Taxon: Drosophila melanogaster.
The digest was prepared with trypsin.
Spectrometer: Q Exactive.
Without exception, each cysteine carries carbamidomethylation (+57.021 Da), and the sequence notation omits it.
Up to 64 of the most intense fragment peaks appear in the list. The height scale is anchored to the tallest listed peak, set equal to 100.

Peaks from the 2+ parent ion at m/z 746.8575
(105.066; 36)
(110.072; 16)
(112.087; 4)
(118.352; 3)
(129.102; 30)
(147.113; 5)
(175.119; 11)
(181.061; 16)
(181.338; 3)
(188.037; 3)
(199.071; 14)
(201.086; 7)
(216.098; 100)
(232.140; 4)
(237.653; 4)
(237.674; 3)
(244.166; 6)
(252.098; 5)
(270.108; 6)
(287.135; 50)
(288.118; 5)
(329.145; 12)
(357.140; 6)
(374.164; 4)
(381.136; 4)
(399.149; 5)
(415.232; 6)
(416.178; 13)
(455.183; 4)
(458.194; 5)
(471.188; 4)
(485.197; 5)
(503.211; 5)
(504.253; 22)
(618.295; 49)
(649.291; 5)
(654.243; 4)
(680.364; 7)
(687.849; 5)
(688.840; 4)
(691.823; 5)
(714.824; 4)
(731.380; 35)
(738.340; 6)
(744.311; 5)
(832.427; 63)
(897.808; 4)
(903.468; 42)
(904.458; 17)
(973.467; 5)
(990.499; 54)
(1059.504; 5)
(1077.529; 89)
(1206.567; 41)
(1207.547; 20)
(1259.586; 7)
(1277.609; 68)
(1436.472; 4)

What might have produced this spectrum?
SQAESSATINGNTGR - 99%

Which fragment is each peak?
112.087 [R-17 immonium], 175.119 [y_1], 199.071 [b_2-17], 201.086 [int(AE)], 216.098 [b_2], 232.140 [y_2], 270.108 [b_3-17], 287.135 [b_3], 288.118 [int(AES)], 329.145 [int(QAE)], 399.149 [b_4-17], 416.178 [b_4], 485.197 [b_5-18], 503.211 [b_5], 504.253 [y_5], 618.295 [y_6], 731.380 [y_7], 738.340 [prec-17^2], 744.311 [b_8-18], 832.427 [y_8], 903.468 [y_9], 973.467 [y_10-17], 990.499 [y_10], 1077.529 [y_11], 1206.567 [y_12], 1277.609 [y_13]